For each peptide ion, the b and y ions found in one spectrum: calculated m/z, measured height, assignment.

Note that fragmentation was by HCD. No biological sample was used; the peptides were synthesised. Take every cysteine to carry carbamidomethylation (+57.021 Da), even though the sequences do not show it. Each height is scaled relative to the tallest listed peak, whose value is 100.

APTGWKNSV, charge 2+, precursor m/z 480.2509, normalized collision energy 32
#1 (118.086,14) y1
#2 (169.097,47) b2
#3 (205.118,21) y2
#4 (270.145,10) b3
#5 (319.161,6) y3
#6 (327.166,5) b4
#7 (345.682,2) y6(2+)
#8 (378.195,3) b7(2+)
#9 (396.206,2) y7(2+)
#10 (444.732,100) y8(2+)
#11 (447.256,46) y4
#12 (513.246,6) b5
#13 (633.336,22) y5
#14 (641.341,5) b6
#15 (690.357,56) y6
#16 (755.383,5) b7
#17 (791.405,80) y7
#18 (842.416,7) b8
#19 (888.457,9) y8

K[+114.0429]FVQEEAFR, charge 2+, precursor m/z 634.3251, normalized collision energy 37
#1 (175.119,33) y1
#2 (322.187,5) y2
#3 (390.214,5) b2
#4 (393.224,16) y3
#5 (489.282,11) b3
#6 (522.267,16) y4
#7 (651.310,19) y5
#8 (779.368,50) y6
#9 (878.437,100) y7
#10 (1025.505,74) y8

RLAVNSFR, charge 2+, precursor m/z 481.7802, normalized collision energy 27
#1 (175.119,100) y1
#2 (270.192,4) b2
#3 (321.190,9) b6(2+)
#4 (322.187,6) y2
#5 (341.230,6) b3
#6 (409.219,7) y3
#7 (440.298,24) b4
#8 (523.262,9) y4
#9 (554.341,35) b5
#10 (622.331,9) y5
#11 (641.373,58) b6
#12 (693.368,48) y6
#13 (788.441,78) b7
#14 (806.452,92) y7

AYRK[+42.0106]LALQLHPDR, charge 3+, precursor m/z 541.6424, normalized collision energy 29
#1 (175.119,45) y1
#2 (262.632,43) y4(2+)
#3 (319.174,12) y5(2+)
#4 (373.221,24) b6(2+)
#5 (387.199,100) y3
#6 (493.793,25) b8(2+)
#7 (524.258,51) y4
#8 (618.864,37) b10(2+)
#9 (637.342,53) y5
#10 (674.398,9) b5
#11 (724.904,39) b12(2+)
#12 (745.436,36) b6
#13 (765.400,23) y6
#14 (858.520,33) b7
#15 (986.578,34) b8
#16 (1099.662,43) b9

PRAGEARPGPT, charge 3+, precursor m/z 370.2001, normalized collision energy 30
#1 (217.118,4) y2
#2 (254.161,3) b2
#3 (256.135,3) b5(2+)
#4 (364.190,6) y7(2+)
#5 (369.704,18) b7(2+)
#6 (371.193,2) y4
#7 (382.220,6) b4
#8 (418.230,2) b8(2+)
#9 (446.741,100) b9(2+)
#10 (506.270,1) y10(2+)
#11 (511.262,7) b5
#12 (527.294,1) y5
#13 (582.299,2) b6
#14 (598.331,2) y6

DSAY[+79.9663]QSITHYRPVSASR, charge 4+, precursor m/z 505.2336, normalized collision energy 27
#1 (175.119,1) y1
#2 (203.066,17) b2
#3 (274.103,2) b3
#4 (358.193,4) y9(3+)
#5 (386.725,2) y7(2+)
#6 (391.876,6) y10(3+)
#7 (429.570,2) y11(3+)
#8 (458.581,10) y12(3+)
#9 (468.257,9) y8(2+)
#10 (517.133,2) b4
#11 (536.786,16) y9(2+)
#12 (582.277,65) y14(3+)
#13 (587.310,33) y10(2+)
#14 (605.956,100) y15(3+)
#15 (616.341,4) y6
#16 (634.967,8) y16(3+)
#17 (643.852,9) y11(2+)
#18 (687.368,27) y12(2+)
#19 (732.224,1) b6
#20 (751.397,13) y13(2+)
#21 (872.912,2) y14(2+)
#22 (878.888,1) b15(2+)

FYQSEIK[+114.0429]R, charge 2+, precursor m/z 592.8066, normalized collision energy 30
#1 (175.119,19) y1
#2 (311.139,20) b2
#3 (417.257,15) y2
#4 (437.741,5) y6(2+)
#5 (439.198,7) b3
#6 (519.272,9) y7(2+)
#7 (530.341,17) y3
#8 (659.383,20) y4
#9 (746.416,99) y5
#10 (874.474,100) y6
#11 (1037.537,14) y7

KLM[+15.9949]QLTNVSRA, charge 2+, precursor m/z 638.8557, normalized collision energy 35
#1 (242.186,31) b2
#2 (246.156,12) y2
#3 (333.188,31) y3
#4 (389.222,7) b3
#5 (432.257,17) y4
#6 (516.281,2) b9(2+)
#7 (517.280,5) b4
#8 (518.266,12) y9(2+)
#9 (546.299,36) y5
#10 (574.808,2) y10(2+)
#11 (594.332,10) b10(2+)
#12 (647.347,100) y6
#13 (760.431,57) y7
#14 (845.455,2) b7
#15 (888.490,60) y8
#16 (944.523,7) b8
#17 (1035.525,24) y9
#18 (1148.609,10) y10

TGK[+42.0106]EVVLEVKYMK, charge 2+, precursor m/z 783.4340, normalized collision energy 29
#1 (147.113,19) y1
#2 (278.153,12) y2
#3 (329.182,87) b3
#4 (441.217,20) y3
#5 (458.225,48) b4
#6 (557.293,49) b5
#7 (569.312,20) y4
#8 (656.361,16) b6
#9 (668.380,16) y5
#10 (732.910,13) y12(2+)
#11 (797.423,20) y6
#12 (898.488,11) b8
#13 (910.507,42) y7
#14 (1009.575,100) y8
#15 (1108.643,39) y9
#16 (1237.686,38) y10